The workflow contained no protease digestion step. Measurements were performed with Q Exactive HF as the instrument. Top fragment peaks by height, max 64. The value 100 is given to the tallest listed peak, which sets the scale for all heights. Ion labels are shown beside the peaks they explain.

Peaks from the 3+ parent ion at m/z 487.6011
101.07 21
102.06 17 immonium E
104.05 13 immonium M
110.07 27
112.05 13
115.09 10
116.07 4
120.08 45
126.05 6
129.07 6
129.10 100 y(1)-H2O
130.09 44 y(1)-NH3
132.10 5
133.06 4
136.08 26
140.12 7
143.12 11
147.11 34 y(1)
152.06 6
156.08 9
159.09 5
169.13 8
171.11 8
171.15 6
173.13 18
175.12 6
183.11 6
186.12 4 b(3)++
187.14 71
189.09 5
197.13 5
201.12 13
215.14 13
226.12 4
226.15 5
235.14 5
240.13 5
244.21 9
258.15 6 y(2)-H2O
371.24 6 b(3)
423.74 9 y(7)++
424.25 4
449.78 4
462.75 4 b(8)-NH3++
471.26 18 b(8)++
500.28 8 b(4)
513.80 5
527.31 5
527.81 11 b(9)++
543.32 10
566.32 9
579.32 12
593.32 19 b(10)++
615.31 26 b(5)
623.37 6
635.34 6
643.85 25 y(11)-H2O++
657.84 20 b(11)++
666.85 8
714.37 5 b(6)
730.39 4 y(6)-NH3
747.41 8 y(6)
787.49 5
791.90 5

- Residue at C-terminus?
  K, lysine.

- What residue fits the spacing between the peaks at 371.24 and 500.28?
  The residue mass of glutamate (E) is 129.04, which matches the gap of 129.04.

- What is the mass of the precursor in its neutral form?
  From (m/z − 1.00728) × 3 we get 1459.781 Da.

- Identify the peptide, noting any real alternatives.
  RTLEDVARIMEK
Confidence: confident